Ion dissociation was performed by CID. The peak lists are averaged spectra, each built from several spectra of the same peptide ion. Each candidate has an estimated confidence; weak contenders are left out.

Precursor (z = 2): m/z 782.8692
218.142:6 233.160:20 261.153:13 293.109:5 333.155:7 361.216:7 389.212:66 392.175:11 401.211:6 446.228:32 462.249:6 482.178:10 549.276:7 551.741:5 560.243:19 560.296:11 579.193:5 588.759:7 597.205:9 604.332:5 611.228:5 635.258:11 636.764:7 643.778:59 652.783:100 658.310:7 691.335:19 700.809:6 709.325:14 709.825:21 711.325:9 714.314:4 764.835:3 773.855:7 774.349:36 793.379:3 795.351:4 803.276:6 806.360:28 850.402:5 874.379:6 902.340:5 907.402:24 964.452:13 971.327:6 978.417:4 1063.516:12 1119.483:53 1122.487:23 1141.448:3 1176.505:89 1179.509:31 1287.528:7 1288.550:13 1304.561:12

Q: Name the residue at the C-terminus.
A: It is lysine (K).

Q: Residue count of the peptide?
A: 14 residues in total.

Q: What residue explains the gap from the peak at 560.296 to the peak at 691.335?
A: The spacing of 131.039 matches methionine (M), whose residue mass is 131.040.

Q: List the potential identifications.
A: FLQGPDTDMNEVAK 0.99

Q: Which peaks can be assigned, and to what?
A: 218.142 y2 | 560.296 y5 | 691.335 y6 | 806.360 y7 | 907.402 y8 | 560.243 y10²⁺ | 1176.505 y11 | 588.759 y11²⁺ | 1304.561 y12 | 652.783 y12²⁺ | 709.325 y13²⁺ | 261.153 b2 | 389.212 b3 | 446.228 b4 | 658.310 b6 | 874.379 b8 | 551.741 y10-NH3²⁺ | 1287.528 y12-NH3 | 643.778 y12-H2O²⁺ | 700.809 y13-NH3²⁺ | 233.160 a2 | 361.216 a3 | 773.855 prec-H2O²⁺ | 774.349 prec-NH3²⁺ | 709.825 y13²⁺ 13C

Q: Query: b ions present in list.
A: b2, b3, b4, b6 and b8.

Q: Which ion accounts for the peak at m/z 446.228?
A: m/z 446.228 is due to b4, that is, the first 4 residues (FLQG), charge 1+.

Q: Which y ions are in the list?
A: y2, y5, y6, y7, y8, y10, y11, y12 and y13.

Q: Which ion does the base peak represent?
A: Peak at m/z 652.783, assigned y12²⁺: the last 12 residues (QGPDTDMNEVAK), charge 2+.